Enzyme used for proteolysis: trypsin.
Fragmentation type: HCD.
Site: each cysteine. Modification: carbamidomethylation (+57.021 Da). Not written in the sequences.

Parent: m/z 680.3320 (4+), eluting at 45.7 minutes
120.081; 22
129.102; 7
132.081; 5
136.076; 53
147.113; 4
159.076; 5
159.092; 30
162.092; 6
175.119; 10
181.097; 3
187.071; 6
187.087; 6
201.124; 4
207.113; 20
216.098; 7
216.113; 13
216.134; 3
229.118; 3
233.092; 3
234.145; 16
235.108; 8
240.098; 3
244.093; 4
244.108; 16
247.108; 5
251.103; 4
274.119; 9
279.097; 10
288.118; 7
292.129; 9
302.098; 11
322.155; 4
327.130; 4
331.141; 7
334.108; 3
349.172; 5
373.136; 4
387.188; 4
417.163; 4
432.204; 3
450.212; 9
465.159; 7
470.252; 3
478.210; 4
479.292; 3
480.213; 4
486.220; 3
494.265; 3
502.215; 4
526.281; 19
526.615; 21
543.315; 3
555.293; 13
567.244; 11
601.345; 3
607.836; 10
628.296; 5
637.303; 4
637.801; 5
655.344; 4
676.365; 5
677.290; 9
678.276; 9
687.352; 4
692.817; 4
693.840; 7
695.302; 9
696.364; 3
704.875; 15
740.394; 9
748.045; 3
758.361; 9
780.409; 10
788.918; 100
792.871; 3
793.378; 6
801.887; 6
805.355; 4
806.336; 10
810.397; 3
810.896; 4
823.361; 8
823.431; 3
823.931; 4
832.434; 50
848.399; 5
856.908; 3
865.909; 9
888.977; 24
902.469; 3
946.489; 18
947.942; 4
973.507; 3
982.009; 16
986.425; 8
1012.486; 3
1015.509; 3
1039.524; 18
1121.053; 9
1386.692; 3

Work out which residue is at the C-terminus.
Arginine, written R.

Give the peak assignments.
{"y1": 175.119, "y6": 601.345, "y10^2": 543.315, "y11^2": 607.836, "y12^2": 676.365, "y13^2": 704.875, "y13^3": 470.252, "y14^2": 740.394, "y15^2": 788.918, "y15^3": 526.281, "y16^2": 832.434, "y16^3": 555.293, "y17^2": 888.977, "y18^2": 946.489, "y19^2": 982.009, "y20^2": 1039.524, "y21^2": 1121.053, "b2": 235.108, "b3": 292.129, "b4": 478.210, "y13-17^2": 696.364, "y15-17^2": 780.409, "y16-18^2": 823.431, "b3-18": 274.119, "a2": 207.113, "a4": 450.212, "DA internal": 187.071, "LS internal": 201.124, "GW-28 internal": 216.113, "DL internal": 229.118, "GW internal": 244.108, "YD-28 internal": 251.103, "YD internal": 279.097, "DAD internal": 302.098, "SGW internal": 331.141, "ADLS internal": 387.188, "YDAD internal": 465.159, "imm. F": 120.081, "imm. Y": 136.076, "imm. W": 159.092, "y15^3+i": 526.615, "y16-18^2+i": 823.931}

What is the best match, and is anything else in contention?
FSGWYDADLSPAGHEEAKRGGQALR, 0.99
Probable second peptide in the scan: TGEEDKKINEELESQYQQSMDSK (4+), giving y1 147.113, b2 159.076, y2 234.145, b3 288.118, y3 349.172, b4 417.163, y4 480.213, y5 567.244, y6 695.302, y7 823.361, y8 986.425, b9 1015.509